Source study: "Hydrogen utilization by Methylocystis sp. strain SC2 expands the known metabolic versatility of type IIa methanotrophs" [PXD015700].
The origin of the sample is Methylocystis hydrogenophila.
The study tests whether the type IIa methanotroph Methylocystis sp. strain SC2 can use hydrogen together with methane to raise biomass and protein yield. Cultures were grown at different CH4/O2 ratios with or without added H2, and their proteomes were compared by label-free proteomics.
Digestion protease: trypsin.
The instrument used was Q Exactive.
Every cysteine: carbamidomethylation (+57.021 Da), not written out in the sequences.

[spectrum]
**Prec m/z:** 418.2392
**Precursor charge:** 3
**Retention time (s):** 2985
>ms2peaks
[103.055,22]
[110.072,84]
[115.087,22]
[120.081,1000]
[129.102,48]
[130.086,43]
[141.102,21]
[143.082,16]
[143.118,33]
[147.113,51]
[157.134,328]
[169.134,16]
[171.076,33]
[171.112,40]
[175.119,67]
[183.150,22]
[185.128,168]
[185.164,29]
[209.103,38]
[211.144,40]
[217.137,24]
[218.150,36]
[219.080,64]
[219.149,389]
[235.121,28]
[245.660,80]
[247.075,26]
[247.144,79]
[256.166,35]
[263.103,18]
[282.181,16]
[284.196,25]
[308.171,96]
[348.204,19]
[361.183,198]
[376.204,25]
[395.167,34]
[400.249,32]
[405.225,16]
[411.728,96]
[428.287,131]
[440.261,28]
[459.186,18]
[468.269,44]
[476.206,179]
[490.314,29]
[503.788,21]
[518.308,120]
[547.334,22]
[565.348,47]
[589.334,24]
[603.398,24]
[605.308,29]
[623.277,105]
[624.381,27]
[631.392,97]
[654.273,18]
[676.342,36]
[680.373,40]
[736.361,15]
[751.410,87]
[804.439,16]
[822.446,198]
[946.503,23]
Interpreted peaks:
110.072  immonium H
115.087  int. AA-CO
120.081  immonium F
129.102  y1-H2O
130.086  y1-NH3
143.082  int. AA
143.118  int. VA-CO
147.113  y1
157.134  int. AL-CO
171.112  int. VA
183.150  int. PL-CO
185.128  int. AL
211.144  int. PL
218.150  y2
219.149  a2
235.121  int. HP
247.144  b2
256.166  int. ALA
282.181  int. PLA
284.196  int. VAL
348.204  int. HPL
376.204  y7^2
395.167  int. AADH
411.728  y8^2
428.287  y4
468.269  y9^2
503.788  y10^2
565.348  y5
680.373  y6
751.410  y7
804.439  y8-H2O
822.446  y8
Putative peptide: FVALAADHPLAK
ID confidence: high, 99%
Close rivals: n/a
Modifications: none; Calculated monoisotopic mass: 1251.6976 Da; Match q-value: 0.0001; Measured neutral mass: 1251.696 Da; Residues the ladder does not order: F1-V2, P9-L10